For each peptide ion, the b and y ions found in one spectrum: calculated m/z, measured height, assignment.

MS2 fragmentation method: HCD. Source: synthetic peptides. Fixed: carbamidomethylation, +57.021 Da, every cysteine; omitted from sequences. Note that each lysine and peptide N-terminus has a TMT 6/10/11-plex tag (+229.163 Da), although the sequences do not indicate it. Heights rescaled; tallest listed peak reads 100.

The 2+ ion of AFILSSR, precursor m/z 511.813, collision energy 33
- 175.119:76.0 "y1"
- 262.151:8.0 "y2"
- 301.207:44.0 "b1"
- 349.183:8.0 "y3"
- 448.276:47.0 "b2"
- 462.267:18.0 "y4"
- 561.360:100.0 "b3"
- 575.351:21.0 "y5"
- 674.444:90.0 "b4"
- 722.420:52.0 "y6"
- 761.476:47.0 "b5"
- 848.508:25.0 "b6"

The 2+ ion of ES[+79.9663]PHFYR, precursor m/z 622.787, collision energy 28
- 175.119:26.0 "y1"
- 338.182:14.0 "y2"
- 359.213:15.0 "b1"
- 380.665:4.0 "b4²⁺"
- 454.199:3.0 "b5²⁺"
- 485.251:10.0 "y3"
- 526.211:33.0 "b2"
- 535.731:3.0 "b6²⁺"
- 622.310:63.0 "y4"
- 719.362:100.0 "y5"
- 760.323:5.0 "b4"
- 886.361:2.0 "y6"
- 907.391:4.0 "b5"
- 1070.455:4.0 "b6"

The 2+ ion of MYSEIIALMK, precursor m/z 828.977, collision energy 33
- 361.211:87.0 "b1"
- 376.276:85.0 "y1"
- 507.316:72.0 "y2"
- 524.274:53.0 "b2"
- 611.306:28.0 "b3"
- 620.400:54.0 "y3"
- 691.437:99.0 "y4"
- 740.349:82.0 "b4"
- 804.521:81.0 "y5"
- 853.433:100.0 "b5"
- 917.606:35.0 "y6"
- 966.517:70.0 "b6"
- 1037.554:67.0 "b7"
- 1046.648:15.0 "y7"
- 1133.680:32.0 "y8"
- 1150.638:43.0 "b8"
- 1281.678:14.0 "b9"
- 1296.744:34.0 "y9"

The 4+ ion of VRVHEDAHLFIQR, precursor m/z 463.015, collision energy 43
- 175.119:29.9 "y1"
- 243.174:2.3 "b2²⁺"
- 303.178:8.0 "y2"
- 322.517:2.3 "b6³⁺"
- 329.239:2.3 "b1"
- 361.237:8.0 "b4²⁺"
- 416.262:14.9 "y3"
- 425.758:9.2 "b5²⁺"
- 483.272:100.0 "b6²⁺"
- 485.340:2.3 "b2"
- 518.790:14.9 "b7²⁺"
- 563.330:26.4 "y4"
- 587.320:4.6 "b8²⁺"
- 676.414:10.3 "y5"
- 965.537:10.3 "b6"
- 1036.574:2.3 "b7"

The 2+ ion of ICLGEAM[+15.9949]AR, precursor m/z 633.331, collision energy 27
- 175.119:86.0 "y1"
- 246.156:11.0 "y2"
- 343.254:100.0 "b1"
- 464.229:46.0 "y4"
- 503.285:27.0 "b2"
- 616.369:30.0 "b3"
- 650.293:26.0 "y6"
- 673.390:10.0 "b4"
- 763.377:8.0 "y7"
- 802.433:57.0 "b5"
- 873.470:30.0 "b6"
- 923.407:41.0 "y8"
- 1020.506:19.0 "b7"
- 1091.543:15.0 "b8"

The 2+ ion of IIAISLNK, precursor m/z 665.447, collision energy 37
- 343.254:100.0 "b1"
- 376.276:30.0 "y1"
- 456.338:59.0 "b2"
- 490.319:35.0 "y2"
- 527.375:74.0 "b3"
- 603.403:21.0 "y3"
- 640.460:36.0 "b4"
- 690.435:61.0 "y4"
- 727.492:23.0 "b5"
- 803.519:27.0 "y5"
- 840.576:5.0 "b6"
- 874.556:39.0 "y6"
- 954.619:6.0 "b7"
- 987.640:38.0 "y7"